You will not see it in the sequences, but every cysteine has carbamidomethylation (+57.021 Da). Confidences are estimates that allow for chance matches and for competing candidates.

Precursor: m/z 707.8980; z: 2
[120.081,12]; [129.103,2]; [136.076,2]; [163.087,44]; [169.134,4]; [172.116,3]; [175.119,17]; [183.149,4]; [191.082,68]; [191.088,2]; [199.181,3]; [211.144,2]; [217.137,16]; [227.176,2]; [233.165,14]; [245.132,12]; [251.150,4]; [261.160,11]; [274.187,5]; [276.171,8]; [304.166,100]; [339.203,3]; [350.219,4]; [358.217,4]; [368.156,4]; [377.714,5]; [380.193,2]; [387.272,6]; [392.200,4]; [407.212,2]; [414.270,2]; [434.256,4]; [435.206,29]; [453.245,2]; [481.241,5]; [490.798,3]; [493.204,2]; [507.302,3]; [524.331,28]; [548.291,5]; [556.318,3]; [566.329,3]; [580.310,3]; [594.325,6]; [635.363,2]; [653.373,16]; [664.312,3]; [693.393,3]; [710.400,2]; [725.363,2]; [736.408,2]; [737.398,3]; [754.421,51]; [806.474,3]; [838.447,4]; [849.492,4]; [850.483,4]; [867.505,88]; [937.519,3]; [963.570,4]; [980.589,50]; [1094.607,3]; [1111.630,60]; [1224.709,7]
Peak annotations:
y1 175.119
y2 274.187
y3 387.272
y4 524.331
y5 653.373
y6 754.421
y6²⁺ 377.714
y7 867.505
y7²⁺ 434.256
y8 980.589
y8²⁺ 490.798
y9 1111.630
y9²⁺ 556.318
y10 1224.709
b1 191.082
b2 304.166
b3 435.206
b4 548.291
y4-NH3 507.302
y5-H2O 635.363
y6-H2O 736.408
y6-NH3 737.398
y7-H2O 849.492
y7-NH3 850.483
y8-NH3 963.570
y9-NH3 1094.607
a1 163.087
a2 276.171
a3 407.212
internal IL-CO 199.181
internal IM-CO 217.137
internal IL 227.176
internal IM 245.132
internal HL 251.150
internal HLV 350.219
internal IMI 358.217
internal TEH 368.156
internal EHL 380.193
internal LTEH 481.241
F immonium 120.081
Matches:
1. [Carbamyl]-FIMILTEHLVR [very strong]
Chemical formula: C65H107N17O16S
Calculated monoisotopic mass: 1413.7802 Da
Share of listed intensity explained: 88%
Protein: Nuclear cap-binding protein subunit 1 (NCBP1, Q09161)
Residues: 717-727
Organism: Homo sapiens
Neutral mass: 1413.781 Da

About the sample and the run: Sample: Homo sapiens. Experimental condition: clinical group: histologically normal; time: adult; material: monocytes; extract: basic reversed-phase peptide fractionation; method: basic reversed-phase fractionation, LTQ Orbitrap Elite; fraction: 07. Enzyme used for proteolysis: trypsin. Fragmentation: HCD.